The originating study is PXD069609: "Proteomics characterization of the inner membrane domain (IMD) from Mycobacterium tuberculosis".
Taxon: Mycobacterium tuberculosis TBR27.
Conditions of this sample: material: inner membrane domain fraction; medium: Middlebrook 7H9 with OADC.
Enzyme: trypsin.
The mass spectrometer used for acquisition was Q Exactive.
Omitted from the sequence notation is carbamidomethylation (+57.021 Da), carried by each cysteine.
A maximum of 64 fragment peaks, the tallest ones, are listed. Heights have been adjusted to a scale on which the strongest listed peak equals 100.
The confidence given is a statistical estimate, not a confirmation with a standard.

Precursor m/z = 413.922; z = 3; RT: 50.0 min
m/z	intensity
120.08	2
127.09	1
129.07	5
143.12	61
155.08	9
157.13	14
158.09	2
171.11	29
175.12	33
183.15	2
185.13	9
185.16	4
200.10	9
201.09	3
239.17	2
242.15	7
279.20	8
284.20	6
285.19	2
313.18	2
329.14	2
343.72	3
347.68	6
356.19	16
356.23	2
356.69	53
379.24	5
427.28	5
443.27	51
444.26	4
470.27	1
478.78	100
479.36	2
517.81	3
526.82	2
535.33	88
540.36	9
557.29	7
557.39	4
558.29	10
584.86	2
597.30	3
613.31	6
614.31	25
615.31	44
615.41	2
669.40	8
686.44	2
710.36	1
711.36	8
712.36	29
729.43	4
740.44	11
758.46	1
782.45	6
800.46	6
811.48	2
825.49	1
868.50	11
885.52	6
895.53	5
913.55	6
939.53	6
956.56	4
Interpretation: AVIAGAAELLRR
Match confidence: 99%
Elemental formula: C54H98N18O15
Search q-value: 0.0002
Neutral mass: 1238.744 Da
Peak annotations:
175.12  y(1)
557.39  y(4)
279.20  y(4)^2
686.44  y(5)
343.72  y(5)^2
379.24  y(6)^2
885.52  y(8)
443.27  y(8)^2
956.56  y(9)
478.78  y(9)^2
535.33  y(10)^2
584.86  y(11)^2
171.11  b(2)
284.20  b(3)
158.09  y(1)-17
427.28  y(3)-17
540.36  y(4)-17
669.40  y(5)-17
740.44  y(6)-17
811.48  y(7)-17
868.50  y(8)-17
939.53  y(9)-17
470.27  y(9)-17^2
526.82  y(10)-17^2
143.12  a(2)
129.07  internal AG
157.13  internal IA-28
185.13  internal IA
200.10  internal AGA
201.09  internal AE
242.15  internal IAG
313.18  internal IAGA
329.14  internal GAAE